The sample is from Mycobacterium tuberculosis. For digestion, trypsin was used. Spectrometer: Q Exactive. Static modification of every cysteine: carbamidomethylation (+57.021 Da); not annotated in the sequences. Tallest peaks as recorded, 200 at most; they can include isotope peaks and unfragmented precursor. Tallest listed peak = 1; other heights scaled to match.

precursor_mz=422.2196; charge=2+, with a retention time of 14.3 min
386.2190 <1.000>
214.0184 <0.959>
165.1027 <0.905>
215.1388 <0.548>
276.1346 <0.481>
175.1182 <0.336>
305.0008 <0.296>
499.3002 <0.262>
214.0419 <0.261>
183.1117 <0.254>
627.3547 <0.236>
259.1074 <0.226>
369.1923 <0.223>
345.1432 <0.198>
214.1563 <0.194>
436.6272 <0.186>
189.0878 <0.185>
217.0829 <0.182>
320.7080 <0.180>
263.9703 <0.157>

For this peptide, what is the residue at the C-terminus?
Arginine, i.e. R.

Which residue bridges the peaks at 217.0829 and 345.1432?
Difference 128.0603, in line with glutamine (Q) (residue mass 128.0586).

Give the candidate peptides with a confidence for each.
TDQLPNR 99%

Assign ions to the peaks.
y1+ 175.1182, a2+ 189.0878, b2+ 217.0829, b3+ 345.1432, y3-NH3+ 369.1923, y3+ 386.2190, y4+ 499.3002, y5+ 627.3547

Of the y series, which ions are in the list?
y1, y3, y4 and y5.

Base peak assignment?
m/z 386.2190 = y3+; the last 3 residues (PNR), charge 1+.

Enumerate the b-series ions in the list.
b2 and b3.

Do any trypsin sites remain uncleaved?
Missed sites: 0.